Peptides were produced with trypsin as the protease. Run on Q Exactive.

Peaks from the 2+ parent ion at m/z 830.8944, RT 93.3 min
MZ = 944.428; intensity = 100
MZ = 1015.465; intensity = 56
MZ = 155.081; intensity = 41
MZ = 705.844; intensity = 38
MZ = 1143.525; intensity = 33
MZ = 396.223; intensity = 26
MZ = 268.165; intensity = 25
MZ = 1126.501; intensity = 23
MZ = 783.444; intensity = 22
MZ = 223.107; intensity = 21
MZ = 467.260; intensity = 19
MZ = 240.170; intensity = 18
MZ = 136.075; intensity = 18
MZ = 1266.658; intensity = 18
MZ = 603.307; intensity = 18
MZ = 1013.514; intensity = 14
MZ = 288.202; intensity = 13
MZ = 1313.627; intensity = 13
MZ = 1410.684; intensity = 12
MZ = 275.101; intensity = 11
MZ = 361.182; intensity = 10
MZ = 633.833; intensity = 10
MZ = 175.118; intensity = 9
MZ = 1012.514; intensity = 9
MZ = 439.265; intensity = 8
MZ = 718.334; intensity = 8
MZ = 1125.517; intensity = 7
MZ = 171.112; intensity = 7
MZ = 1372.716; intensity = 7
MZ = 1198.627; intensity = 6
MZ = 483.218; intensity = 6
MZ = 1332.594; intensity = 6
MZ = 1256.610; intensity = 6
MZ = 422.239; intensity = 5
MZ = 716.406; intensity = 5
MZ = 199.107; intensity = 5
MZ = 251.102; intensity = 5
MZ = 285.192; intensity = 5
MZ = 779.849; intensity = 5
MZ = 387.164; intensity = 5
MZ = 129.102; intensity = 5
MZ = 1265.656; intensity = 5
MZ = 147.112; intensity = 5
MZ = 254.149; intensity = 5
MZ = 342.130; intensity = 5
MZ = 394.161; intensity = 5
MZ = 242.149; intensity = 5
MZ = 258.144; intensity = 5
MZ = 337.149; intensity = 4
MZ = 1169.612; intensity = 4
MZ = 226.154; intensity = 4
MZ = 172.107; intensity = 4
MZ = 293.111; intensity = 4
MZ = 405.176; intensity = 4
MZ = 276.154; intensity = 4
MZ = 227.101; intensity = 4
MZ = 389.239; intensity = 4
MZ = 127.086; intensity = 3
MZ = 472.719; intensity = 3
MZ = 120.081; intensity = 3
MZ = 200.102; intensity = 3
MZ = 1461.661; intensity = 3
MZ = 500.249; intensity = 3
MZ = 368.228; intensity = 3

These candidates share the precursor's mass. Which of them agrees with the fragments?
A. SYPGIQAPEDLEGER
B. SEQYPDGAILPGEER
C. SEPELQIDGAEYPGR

A, namely SYPGIQAPEDLEGER. Series b and y, matched ions: 14 for A, 1 for B and 2 for C.

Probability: 99%
Identified fragments: internal PG-CO at 127.086 | imm. Y at 136.075 | internal PG at 155.081 | internal GI at 171.112 | internal QA-CO at 172.107 | y1 at 175.118 | internal PE-CO at 199.107 | internal QA at 200.102 | a2 at 223.107 | internal PE at 227.101 | internal IQ at 242.149 | b2 at 251.102 | internal PGI at 268.165 | internal PED at 342.130 | y3 at 361.182 | b4-H2O at 387.164 | internal PGIQ at 396.223 | b4 at 405.176 | internal PGIQA at 467.260 | y8^2 at 472.719 | b5-H2O at 500.249 | y5 at 603.307 | y13^2 at 705.844 | y6 at 718.334 | y8 at 944.428 | y9 at 1015.465 | y10-H2O at 1125.517 | y10-NH3 at 1126.501 | y10 at 1143.525 | y11 at 1256.610 | y12 at 1313.627 | y13 at 1410.684